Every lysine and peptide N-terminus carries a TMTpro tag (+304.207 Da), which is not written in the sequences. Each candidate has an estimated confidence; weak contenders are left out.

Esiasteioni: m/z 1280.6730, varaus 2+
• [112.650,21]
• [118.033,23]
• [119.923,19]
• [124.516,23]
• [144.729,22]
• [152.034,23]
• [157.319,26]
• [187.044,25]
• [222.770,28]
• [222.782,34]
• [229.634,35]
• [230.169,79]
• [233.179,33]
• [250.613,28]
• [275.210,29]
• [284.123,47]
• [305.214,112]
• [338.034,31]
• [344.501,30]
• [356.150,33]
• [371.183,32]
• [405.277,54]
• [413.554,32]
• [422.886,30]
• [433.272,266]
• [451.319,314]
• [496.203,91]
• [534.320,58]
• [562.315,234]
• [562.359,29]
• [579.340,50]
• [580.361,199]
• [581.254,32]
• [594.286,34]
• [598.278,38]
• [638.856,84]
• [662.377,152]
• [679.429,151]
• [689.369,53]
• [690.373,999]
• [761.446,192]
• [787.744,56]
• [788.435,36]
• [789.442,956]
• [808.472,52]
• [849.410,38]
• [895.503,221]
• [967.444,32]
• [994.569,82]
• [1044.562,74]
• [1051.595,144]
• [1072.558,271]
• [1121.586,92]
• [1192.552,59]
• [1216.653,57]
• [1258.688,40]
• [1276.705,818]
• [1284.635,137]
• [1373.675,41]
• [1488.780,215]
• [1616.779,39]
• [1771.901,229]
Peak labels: 284.123: internal PGE, 305.214: whole tag, 405.277: a1, 433.272: b1, 451.319: y1, 496.203: internal PGEPD, 534.320: a2, 562.315: b2, 580.361: y2, 594.286: internal PDPQGV, 598.278: internal PQGVSE, 638.856: y9 2+, 662.377: a3, 679.429: y3, 690.373: b3, 761.446: a4, 789.442: b4, 808.472: y4, 895.503: y5, 994.569: y6, 1044.562: a7, 1051.595: y7, 1072.558: b7, 1258.688: y9-H2O, 1276.705: y9, 1284.635: b9, 1488.780: y11, 1771.901: y14
Peptide call: QEQVPGEPDPQGVSEVEK (99%)
Modifications: only the fixed ones | Elemental formula: C98[13C]14H180N24[15N]4O39 | Calculated mass: 2559.3314 Da | Precursor mass error: +0.0 ppm | Intensity explained: 83% | Bonds covered: 13 of 17 | Taxon: Mus musculus

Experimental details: The origin of the sample is Mus musculus. Proteins were proteolysed with trypsin. These spectra were measured on Orbitrap Fusion Lumos.